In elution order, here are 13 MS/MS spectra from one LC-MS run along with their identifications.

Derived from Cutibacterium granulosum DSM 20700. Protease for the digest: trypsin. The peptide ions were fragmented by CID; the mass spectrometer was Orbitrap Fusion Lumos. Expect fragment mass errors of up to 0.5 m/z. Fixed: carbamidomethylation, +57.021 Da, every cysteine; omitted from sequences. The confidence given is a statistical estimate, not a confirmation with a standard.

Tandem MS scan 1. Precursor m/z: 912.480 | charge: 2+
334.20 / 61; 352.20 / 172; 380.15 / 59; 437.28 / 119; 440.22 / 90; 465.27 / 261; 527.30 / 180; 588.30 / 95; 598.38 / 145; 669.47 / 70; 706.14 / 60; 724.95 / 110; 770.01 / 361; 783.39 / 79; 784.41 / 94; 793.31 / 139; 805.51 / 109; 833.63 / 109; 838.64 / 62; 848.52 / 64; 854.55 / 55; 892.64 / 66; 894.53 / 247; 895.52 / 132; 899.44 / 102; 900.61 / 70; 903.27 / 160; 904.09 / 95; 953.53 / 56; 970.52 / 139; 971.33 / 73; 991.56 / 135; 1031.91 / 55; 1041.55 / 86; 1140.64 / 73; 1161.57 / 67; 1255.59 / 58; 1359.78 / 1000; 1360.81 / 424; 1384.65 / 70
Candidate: LTHLPTGIVVSCQNER
Confidence: near certain
Other contenders: none found
Bonds covered: 7 of 15
Species: Cutibacterium granulosum
Identified fragments: [(334.20, "b3-H2O"), (352.20, "b3"), (437.28, "a4"), (465.27, "b4"), (706.14, "y5"), (793.31, "y6"), (805.51, "y14++ or a8"), (833.63, "b8"), (892.64, "y7"), (903.27, "p-H2O++"), (991.56, "y8"), (1031.91, "b10"), (1161.57, "y10"), (1359.78, "y12"), (1360.81, "y12 M+1")]

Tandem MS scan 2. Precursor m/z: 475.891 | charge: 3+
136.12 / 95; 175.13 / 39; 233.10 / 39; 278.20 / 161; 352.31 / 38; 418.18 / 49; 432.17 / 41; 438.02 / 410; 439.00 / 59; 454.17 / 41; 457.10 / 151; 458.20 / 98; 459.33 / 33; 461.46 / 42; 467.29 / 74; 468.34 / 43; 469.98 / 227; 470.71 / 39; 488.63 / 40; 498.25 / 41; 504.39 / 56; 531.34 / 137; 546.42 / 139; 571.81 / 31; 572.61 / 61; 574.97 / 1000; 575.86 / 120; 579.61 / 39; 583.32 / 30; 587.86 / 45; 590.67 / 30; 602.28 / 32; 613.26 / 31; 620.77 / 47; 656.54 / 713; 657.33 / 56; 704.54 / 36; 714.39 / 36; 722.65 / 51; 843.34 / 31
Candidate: GGYGDYVMITGHR
Confidence: near certain
Other contenders: none found
Bonds covered: 8 of 12
Identified fragments: [(136.12, "imm. Y"), (175.13, "y1"), (278.20, "b3"), (438.02, "y11+++"), (457.10, "y12+++"), (546.42, "y9++"), (574.97, "y10++"), (583.32, "y5"), (613.26, "b6"), (656.54, "y11++"), (714.39, "y6"), (843.34, "b8")]

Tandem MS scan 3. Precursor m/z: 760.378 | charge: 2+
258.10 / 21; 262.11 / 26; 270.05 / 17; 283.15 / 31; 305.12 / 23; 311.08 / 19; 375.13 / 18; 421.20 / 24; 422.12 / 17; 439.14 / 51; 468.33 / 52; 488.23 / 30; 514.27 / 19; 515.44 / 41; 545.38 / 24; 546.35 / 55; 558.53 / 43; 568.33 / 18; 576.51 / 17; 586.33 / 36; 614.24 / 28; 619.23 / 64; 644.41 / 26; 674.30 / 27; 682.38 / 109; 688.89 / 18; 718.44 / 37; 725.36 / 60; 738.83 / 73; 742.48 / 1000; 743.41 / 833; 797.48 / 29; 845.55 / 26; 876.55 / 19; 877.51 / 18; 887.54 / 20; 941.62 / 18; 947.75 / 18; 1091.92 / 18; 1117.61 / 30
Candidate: IAEDSGASAVMALER
Confidence: very likely
Other contenders: none found
Bonds covered: 4 of 14
Species: Cutibacterium granulosum
Identified fragments: [(545.38, "a6"), (546.35, "y11++"), (619.23, "y5"), (644.41, "b7"), (718.44, "y6")]

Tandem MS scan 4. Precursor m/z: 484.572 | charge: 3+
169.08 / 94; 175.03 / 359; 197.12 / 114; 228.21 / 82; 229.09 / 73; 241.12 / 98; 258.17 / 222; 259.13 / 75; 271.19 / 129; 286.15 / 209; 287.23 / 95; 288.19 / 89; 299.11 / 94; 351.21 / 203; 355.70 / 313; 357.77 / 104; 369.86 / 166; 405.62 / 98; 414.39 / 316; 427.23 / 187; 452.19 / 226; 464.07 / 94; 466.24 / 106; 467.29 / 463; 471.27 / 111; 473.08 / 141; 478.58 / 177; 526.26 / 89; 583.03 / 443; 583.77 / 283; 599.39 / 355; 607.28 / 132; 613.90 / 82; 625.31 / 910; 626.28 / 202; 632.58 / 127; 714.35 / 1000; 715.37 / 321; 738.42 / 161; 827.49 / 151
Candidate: MDHAAVIDFTGFK
Confidence: near certain
Other contenders: none found
Bonds covered: 7 of 12
Species: Cutibacterium granulosum
Identified fragments: [(228.21, "b4++"), (351.21, "y3"), (357.77, "y6++"), (369.86, "b7++"), (414.39, "y7++"), (427.23, "b8++ or a4"), (452.19, "y4"), (464.07, "y8++"), (478.58, "p-H2O+++"), (526.26, "b5"), (599.39, "y5"), (607.28, "b6-H2O"), (625.31, "b6"), (626.28, "b6 M+1"), (714.35, "y6"), (715.37, "y6 M+1"), (738.42, "b7"), (827.49, "y7")]

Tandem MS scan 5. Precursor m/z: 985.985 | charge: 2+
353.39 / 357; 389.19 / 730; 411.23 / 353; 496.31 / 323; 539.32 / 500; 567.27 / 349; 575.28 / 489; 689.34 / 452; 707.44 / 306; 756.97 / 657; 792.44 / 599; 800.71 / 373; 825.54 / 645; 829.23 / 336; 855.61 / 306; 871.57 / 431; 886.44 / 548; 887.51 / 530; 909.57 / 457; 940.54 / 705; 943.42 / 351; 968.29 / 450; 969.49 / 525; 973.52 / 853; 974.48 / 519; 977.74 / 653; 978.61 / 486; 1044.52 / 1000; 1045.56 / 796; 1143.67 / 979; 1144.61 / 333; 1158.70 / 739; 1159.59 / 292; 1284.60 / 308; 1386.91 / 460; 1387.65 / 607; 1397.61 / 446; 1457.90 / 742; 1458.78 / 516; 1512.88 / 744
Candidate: GTELLANEVASSMEQHVR
Confidence: very likely
Other contenders: none found
Bonds covered: 7 of 17
Identified fragments: [(411.23, "y3"), (496.31, "b5-H2O"), (539.32, "y4"), (567.27, "b6-H2O"), (886.44, "y7"), (909.57, "b9-H2O"), (973.52, "y8"), (974.48, "y8 M+1"), (1044.52, "y9"), (1045.56, "y9 M+1"), (1143.67, "y10"), (1144.61, "y10 M+1"), (1457.90, "y13"), (1458.78, "y13 M+1")]

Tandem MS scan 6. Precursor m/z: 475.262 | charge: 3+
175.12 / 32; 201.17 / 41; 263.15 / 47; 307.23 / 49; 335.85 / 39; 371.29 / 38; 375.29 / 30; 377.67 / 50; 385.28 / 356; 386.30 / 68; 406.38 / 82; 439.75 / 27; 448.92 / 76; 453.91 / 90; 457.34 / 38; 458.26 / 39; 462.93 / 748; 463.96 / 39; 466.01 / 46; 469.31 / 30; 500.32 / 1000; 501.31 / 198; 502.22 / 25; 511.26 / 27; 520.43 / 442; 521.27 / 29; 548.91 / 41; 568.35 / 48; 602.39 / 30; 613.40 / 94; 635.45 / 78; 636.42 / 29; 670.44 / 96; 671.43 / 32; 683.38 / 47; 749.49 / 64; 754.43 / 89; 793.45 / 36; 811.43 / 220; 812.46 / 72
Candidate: FHLAVDAGLDPIR
Confidence: near certain
Other contenders: none found
Bonds covered: 7 of 12
Identified fragments: [(175.12, "y1"), (307.23, "y5++"), (335.85, "y6++"), (371.29, "y7++"), (377.67, "b7++"), (385.28, "y3"), (386.30, "y3 M+1"), (406.38, "b8++"), (453.91, "b9-H2O++"), (462.93, "b9++"), (500.32, "y4"), (501.31, "y4 M+1"), (520.43, "b10++"), (568.35, "b5"), (613.40, "y5"), (670.44, "y6"), (671.43, "y6 M+1"), (683.38, "b6"), (754.43, "b7"), (793.45, "b8-H2O"), (811.43, "b8"), (812.46, "b8 M+1")]

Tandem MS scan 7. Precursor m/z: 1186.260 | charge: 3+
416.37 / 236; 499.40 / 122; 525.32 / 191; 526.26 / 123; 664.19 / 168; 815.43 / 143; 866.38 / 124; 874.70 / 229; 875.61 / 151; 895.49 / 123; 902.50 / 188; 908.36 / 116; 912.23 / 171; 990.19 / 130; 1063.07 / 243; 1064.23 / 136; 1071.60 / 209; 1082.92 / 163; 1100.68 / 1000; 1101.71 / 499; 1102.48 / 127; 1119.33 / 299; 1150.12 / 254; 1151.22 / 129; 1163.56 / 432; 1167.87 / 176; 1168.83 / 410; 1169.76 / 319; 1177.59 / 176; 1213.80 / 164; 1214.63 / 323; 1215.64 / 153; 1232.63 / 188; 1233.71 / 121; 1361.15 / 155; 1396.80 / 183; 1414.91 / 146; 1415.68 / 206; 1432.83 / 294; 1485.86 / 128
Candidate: EYQHSGTVCGISLPEGLQDGSKLPEPIFTPATK
Confidence: very likely
Other contenders: none found
Bonds covered: 8 of 32
Identified fragments: [(416.37, "y4"), (499.40, "y5-H2O"), (874.70, "y8"), (875.61, "y8 M+1"), (895.49, "b25+++"), (902.50, "b8"), (1063.07, "y20++"), (1100.68, "y10"), (1101.71, "y10 M+1"), (1163.56, "y22++"), (1213.80, "y11"), (1214.63, "b11-H2O"), (1232.63, "b11"), (1233.71, "b11 M+1"), (1415.68, "b13-NH3"), (1432.83, "b13"), (1485.86, "y14")]

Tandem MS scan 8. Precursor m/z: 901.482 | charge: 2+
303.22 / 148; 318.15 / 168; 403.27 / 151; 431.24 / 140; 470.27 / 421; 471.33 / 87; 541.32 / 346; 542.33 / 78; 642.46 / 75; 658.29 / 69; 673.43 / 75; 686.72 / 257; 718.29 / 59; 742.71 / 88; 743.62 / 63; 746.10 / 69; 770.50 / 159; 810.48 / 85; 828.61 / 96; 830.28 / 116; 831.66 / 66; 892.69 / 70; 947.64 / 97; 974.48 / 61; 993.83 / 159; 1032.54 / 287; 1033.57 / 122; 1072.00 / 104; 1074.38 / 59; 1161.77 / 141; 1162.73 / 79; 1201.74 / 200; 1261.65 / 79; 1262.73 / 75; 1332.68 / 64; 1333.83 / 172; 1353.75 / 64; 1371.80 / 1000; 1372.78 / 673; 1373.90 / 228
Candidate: FVALPLEGFDATAPTPR
Confidence: near certain
Other contenders: none found
Bonds covered: 8 of 16
Species: Cutibacterium granulosum
Identified fragments: [(318.15, "b3"), (403.27, "a4"), (431.24, "b4"), (470.27, "y4"), (471.33, "y4 M+1"), (541.32, "y5"), (542.33, "y5 M+1"), (642.46, "y6"), (686.72, "y13++"), (770.50, "b7"), (810.48, "y8-H2O"), (892.69, "p-H2O++"), (974.48, "b9"), (1032.54, "y10"), (1033.57, "y10 M+1"), (1161.77, "y11"), (1162.73, "y11 M+1"), (1261.65, "b12"), (1262.73, "b12 M+1"), (1332.68, "b13"), (1353.75, "y13-H2O"), (1371.80, "y13"), (1372.78, "y13 M+1")]

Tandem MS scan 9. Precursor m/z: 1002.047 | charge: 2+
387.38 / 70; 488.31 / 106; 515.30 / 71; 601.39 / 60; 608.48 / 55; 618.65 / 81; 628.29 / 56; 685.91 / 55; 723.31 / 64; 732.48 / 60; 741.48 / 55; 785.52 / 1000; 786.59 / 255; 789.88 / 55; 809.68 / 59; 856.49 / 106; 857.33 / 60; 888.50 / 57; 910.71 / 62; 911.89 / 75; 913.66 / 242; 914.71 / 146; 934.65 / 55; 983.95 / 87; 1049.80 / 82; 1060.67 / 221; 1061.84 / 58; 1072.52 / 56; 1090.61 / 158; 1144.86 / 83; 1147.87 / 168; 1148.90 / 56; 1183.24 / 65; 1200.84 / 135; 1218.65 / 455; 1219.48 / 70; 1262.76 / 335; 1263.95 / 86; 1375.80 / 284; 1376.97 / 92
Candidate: LAGSGELLDSFQPSLTVLR
Confidence: near certain
Other contenders: none found
Bonds covered: 11 of 18
Species: Cutibacterium granulosum
Identified fragments: [(387.38, "y3"), (488.31, "y4"), (515.30, "b6"), (601.39, "y5"), (628.29, "b7"), (723.31, "b8-H2O"), (741.48, "b8"), (785.52, "y7"), (786.59, "y7 M+1"), (809.68, "y14++"), (856.49, "b9"), (857.33, "b9 M+1"), (913.66, "y8"), (914.71, "y8 M+1"), (1060.67, "y9"), (1061.84, "y9 M+1"), (1072.52, "b11-H2O"), (1090.61, "b11"), (1147.87, "y10"), (1148.90, "y10 M+1"), (1218.65, "b12"), (1219.48, "b12 M+1"), (1262.76, "y11"), (1263.95, "y11 M+1"), (1375.80, "y12"), (1376.97, "y12 M+1")]

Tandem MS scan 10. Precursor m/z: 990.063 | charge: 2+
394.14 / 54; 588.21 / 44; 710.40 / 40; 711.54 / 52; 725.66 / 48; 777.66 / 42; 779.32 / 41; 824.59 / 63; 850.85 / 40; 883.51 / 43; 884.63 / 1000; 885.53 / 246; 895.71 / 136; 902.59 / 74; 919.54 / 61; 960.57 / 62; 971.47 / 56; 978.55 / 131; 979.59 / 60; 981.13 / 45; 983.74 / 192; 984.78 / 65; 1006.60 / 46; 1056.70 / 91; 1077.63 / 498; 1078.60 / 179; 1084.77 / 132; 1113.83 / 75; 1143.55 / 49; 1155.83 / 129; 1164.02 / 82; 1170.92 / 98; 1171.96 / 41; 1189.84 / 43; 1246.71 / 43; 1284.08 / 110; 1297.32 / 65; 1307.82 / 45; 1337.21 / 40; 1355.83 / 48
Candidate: LIYAYAEATVPLVTVVTR
Confidence: very likely
Other contenders: none found
Bonds covered: 5 of 17
Identified fragments: [(824.59, "b7"), (884.63, "y8"), (885.53, "y8 M+1"), (895.71, "b8"), (978.55, "b9-H2O"), (981.13, "p-H2O++"), (983.74, "y9"), (984.78, "y9 M+1"), (1077.63, "b10-H2O"), (1078.60, "b10-H2O M+1"), (1084.77, "y10"), (1155.83, "y11"), (1355.83, "y13")]

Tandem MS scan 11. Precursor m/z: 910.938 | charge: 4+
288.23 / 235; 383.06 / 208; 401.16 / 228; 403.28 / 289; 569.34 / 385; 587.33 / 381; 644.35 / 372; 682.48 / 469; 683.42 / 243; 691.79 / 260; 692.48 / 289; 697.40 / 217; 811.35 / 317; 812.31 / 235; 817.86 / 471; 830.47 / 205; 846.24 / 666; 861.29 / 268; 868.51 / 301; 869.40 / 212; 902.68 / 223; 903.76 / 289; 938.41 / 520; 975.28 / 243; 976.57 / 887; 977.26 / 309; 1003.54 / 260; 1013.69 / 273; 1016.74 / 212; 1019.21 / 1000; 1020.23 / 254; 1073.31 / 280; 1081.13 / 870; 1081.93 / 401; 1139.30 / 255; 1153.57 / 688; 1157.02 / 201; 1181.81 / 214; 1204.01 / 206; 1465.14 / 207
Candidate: LATDWQDYADWMLDLLGHDDRLESVGAQPGPR
Confidence: very likely
Other contenders: none found
Bonds covered: 9 of 31
Species: Cutibacterium granulosum
Identified fragments: [(401.16, "b4"), (569.34, "b5-H2O"), (587.33, "b5"), (682.48, "y7"), (683.42, "y7 M+1"), (691.79, "y13++"), (697.40, "b6-H2O"), (830.47, "b7"), (846.24, "y16++"), (868.51, "y9"), (869.40, "y9 M+1"), (902.68, "y17++"), (1016.74, "y19++"), (1019.21, "y27+++"), (1073.31, "y20++ or b18++"), (1081.13, "y28+++")]

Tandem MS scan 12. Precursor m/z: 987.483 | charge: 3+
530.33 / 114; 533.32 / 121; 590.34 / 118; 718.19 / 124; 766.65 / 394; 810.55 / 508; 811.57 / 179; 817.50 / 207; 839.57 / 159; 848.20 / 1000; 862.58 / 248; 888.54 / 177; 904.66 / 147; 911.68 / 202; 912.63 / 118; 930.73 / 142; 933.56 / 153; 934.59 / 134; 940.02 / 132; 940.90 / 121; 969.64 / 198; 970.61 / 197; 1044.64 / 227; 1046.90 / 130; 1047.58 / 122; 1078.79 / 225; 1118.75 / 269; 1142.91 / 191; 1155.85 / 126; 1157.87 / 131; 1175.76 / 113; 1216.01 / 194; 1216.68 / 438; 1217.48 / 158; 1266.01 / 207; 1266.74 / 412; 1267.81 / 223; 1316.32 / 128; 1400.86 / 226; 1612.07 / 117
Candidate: DIAMVFQNYALYPHMTVADNMGFALK
Confidence: very likely
Other contenders: none found
Bonds covered: 10 of 25
Identified fragments: [(530.33, "b5"), (533.32, "y10++"), (718.19, "y13++"), (766.65, "y14++"), (848.20, "y15++"), (904.66, "y16++"), (911.68, "y24+++"), (1047.58, "y10-H2O"), (1078.79, "y19++"), (1142.91, "y20++"), (1216.01, "y21++"), (1266.01, "y22++"), (1266.74, "b11"), (1267.81, "b11 M+1")]

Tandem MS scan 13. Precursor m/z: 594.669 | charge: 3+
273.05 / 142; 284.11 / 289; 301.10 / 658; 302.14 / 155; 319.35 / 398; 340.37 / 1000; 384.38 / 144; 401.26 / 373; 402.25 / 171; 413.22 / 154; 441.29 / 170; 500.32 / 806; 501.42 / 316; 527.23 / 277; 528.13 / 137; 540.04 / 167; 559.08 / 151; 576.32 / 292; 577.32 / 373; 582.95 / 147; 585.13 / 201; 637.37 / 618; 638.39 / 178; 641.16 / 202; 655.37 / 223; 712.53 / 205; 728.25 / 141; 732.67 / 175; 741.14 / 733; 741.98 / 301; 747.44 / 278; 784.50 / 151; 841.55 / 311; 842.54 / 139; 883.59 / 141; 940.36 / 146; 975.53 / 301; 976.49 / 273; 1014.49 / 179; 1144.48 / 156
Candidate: VADTLVIGGGMLFTFLK
Confidence: very likely
Other contenders: none found
Bonds covered: 5 of 16
Species: Cutibacterium granulosum
Identified fragments: [(500.32, "b5"), (501.42, "b5 M+1"), (655.37, "y5"), (712.53, "b7"), (883.59, "b10"), (1014.49, "b11")]